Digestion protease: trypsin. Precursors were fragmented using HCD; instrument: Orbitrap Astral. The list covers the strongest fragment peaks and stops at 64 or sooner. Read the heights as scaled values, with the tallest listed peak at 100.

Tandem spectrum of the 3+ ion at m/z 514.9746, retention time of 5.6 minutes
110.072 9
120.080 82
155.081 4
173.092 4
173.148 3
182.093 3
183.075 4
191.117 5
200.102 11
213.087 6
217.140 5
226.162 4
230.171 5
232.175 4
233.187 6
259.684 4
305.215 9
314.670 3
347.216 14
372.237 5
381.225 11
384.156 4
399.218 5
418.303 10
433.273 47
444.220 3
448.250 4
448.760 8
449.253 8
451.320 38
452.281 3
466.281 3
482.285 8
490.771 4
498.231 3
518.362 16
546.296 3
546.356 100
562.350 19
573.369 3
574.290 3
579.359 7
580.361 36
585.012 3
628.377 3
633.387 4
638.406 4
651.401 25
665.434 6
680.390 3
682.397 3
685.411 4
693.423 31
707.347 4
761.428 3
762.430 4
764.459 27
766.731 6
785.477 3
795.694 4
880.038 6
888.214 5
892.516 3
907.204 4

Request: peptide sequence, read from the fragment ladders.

The precursor has m/z 514.9746 and charge 3+, which gives a neutral mass of 1541.902 Da.

In the y series, reading runs from the C-terminus and begins at water plus a proton (19.018):
y1 451.320: +432.302 = K(+304.21)
y2 580.361: +129.041 = E
y3 651.401: +71.040 = A
Subtracting the last y ion from MH+: 891.51 = a gap of unknown composition

b series | from N-terminus | start H+ (1.007):
b1 433.273: +432.266 = Q with the terminal +304.21
b2 546.356: +113.083 = L/I
b3 693.423: +147.067 = F
b4 764.459: +71.036 = A
b5 892.516: +128.057 = Q
Difference between MH+ less water and the last b ion: 632.38 = a gap of unknown composition

The matched sequence, (+304.21)-QLFAQAEK(+304.21), has a theoretical mass of 1541.906 Da. The steps do not tell L from I, so the letters chosen there are not shown by the ladders.

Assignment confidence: 99%
Fragment matches: 120.08 -> Imm-F, 200.10 -> internal AQ, 226.16 -> y1 2+, 305.22 -> cleaved tag, 381.23 -> y4-H2O 2+, 433.27 -> b1, 451.32 -> y1, 490.77 -> y6-NH3 2+, 518.36 -> a2, 546.36 -> b2, 562.35 -> y2-H2O, 580.36 -> y2, 633.39 -> y3-H2O, 651.40 -> y3, 665.43 -> a3, 693.42 -> b3, 762.43 -> y4-NH3, 764.46 -> b4, 892.52 -> b5